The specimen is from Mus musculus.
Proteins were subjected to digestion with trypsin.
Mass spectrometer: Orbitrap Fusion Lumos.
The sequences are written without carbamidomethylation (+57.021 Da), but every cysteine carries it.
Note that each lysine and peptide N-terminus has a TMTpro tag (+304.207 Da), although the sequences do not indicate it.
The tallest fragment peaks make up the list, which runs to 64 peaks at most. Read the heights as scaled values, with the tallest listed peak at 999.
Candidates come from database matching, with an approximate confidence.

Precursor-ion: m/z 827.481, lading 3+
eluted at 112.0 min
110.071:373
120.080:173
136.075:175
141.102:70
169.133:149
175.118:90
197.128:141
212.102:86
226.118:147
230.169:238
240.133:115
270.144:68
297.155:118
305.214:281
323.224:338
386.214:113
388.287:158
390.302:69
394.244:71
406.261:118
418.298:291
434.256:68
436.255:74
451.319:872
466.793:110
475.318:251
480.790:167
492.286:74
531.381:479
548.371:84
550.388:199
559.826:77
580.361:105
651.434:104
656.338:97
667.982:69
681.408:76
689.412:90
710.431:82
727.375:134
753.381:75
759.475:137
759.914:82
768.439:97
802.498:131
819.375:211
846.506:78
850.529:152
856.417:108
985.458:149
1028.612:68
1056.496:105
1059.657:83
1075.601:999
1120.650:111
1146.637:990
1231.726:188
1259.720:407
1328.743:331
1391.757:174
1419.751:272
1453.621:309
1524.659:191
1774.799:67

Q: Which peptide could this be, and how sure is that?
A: LLPMSLSVQSPAALSTEK, 0.99

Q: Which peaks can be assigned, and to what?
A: 305.214 [cleaved tag], 390.302 [a1], 418.298 [b1], 451.319 [y1], 531.381 [b2], 580.361 [y2], 681.408 [y3], 759.475 [b4], 768.439 [y4], 846.506 [b5], 1028.612 [b7-H2O], 1120.650 [y8]

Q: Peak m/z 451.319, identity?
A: For m/z 451.319, the assignment is y1: the last residue (K), charge 1+.

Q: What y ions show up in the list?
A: y1, y2, y3, y4 and y8.

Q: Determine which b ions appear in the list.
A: b1, b2, b4 and b5.